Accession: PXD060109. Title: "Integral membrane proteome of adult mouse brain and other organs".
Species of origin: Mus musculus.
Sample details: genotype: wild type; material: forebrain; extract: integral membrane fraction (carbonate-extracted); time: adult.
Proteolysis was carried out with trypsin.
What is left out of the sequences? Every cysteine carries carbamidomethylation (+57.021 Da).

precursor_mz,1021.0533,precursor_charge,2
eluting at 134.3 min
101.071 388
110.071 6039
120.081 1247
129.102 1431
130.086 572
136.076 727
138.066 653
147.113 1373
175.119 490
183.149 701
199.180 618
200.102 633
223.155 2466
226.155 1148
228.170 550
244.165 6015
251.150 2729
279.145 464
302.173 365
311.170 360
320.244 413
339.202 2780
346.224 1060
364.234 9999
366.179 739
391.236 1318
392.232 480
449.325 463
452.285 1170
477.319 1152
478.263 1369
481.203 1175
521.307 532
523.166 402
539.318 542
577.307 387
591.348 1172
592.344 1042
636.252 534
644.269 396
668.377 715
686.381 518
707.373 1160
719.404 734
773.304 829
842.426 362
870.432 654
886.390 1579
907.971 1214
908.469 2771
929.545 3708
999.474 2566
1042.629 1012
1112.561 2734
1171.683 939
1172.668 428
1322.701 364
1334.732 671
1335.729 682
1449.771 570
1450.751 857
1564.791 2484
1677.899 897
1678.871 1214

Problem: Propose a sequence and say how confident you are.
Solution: ILHIDDYELPLQLSFPK
Estimated probability: 99%

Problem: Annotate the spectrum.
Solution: 364.23 [b3+]; 110.07 [imm(H)]; 244.17 [y2+]; 929.55 [y8+]; 339.20 [internal PLQ]; 1112.56 [b9+]; 251.15 [internal LH]; 999.47 [b8+]; 1564.79 [y13+]; 223.16 [internal LH-CO]; 129.10 [y1-H2O+]; 147.11 [y1+]; 478.26 [y4+]; 391.24 [y3+]; 120.08 [imm(F)]; 907.97 [y15++]; 481.20 [internal HIDD]; 591.35 [y5+]; 452.29 [internal LPLQ]; 707.37 [b6+]; 477.32 [b4+]; 226.16 [y2-H2O+]; 346.22 [b3-H2O+]; 592.34 [b5+]; 1042.63 [y9+]; 1171.68 [y10+]; 1450.75 [b12+]; 366.18 [internal HID]; 719.40 [y6+]; 136.08 [imm(Y)]; 1335.73 [y11+ iso1]; 1334.73 [y11+]; 870.43 [b7+]; 199.18 [a2+]; 130.09 [y1-NH3+]; 1449.77 [y12+]; 539.32 [internal PLQLS]; 449.33 [a4+]; 523.17 [internal DDYE]; 101.07 [imm(Q)]; 1322.70 [b11+]

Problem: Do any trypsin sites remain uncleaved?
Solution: None present.

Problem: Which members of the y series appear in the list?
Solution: y1, y2, y3, y4, y5, y6, y8, y9, y10, y11, y12, y13 and y15.

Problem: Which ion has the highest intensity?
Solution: The peak at m/z 364.234 is the ion b3+, which here means the first 3 residues (ILH), charge 1+.

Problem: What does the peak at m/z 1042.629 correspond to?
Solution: Assignment for m/z 1042.629: y9+, i.e. the last 9 residues (LPLQLSFPK), charge 1+.